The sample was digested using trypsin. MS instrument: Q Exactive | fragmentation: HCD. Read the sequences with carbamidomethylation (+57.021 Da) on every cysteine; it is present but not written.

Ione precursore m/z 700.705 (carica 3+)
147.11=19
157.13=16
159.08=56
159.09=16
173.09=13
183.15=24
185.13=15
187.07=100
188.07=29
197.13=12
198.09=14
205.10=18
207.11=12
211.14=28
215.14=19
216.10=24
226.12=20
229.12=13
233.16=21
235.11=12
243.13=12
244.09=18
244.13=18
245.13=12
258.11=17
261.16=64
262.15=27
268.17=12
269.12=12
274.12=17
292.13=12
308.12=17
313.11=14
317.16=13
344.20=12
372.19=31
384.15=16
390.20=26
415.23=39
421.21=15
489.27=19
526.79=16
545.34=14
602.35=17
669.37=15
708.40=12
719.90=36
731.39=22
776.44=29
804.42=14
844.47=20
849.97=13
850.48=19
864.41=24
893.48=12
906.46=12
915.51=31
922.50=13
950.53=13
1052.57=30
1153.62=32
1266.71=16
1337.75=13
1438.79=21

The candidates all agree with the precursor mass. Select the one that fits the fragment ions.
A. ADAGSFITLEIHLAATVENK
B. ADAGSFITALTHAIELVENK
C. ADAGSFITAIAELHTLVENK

B

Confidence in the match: 99%
Peaks accounted for: 187.07 = b2, 261.16 = y2, 159.08 = a2, 719.90 = y13++, 1153.62 = y10, 372.19 = y3-H2O, 915.51 = y8, 1052.57 = y9, 776.44 = y14++, 390.20 = y3, 216.10 = AGS internal, 731.39 = y6, 1438.79 = y13, 844.47 = y7, 489.27 = y4, 215.14 = IT internal, 147.11 = y1, 850.48 = y15++ 13C, 244.13 = y2-NH3, 244.09 = EN internal, 602.35 = y5, 274.12 = GSF-H2O internal, 258.11 = b3, 526.79 = y9++, 157.13 = AL-CO internal, 1266.71 = y11, 384.15 = b5-H2O, 669.37 = y12++, 185.13 = AL internal, 198.09 = AGS-H2O internal, 1337.75 = y12, 229.12 = VE internal, 849.97 = y15++, 173.09 = TA internal, 207.11 = SF-CO internal, 893.48 = y16++, 243.13 = IE internal, 292.13 = GSF internal, 235.11 = SF internal, 197.13 = IT-H2O internal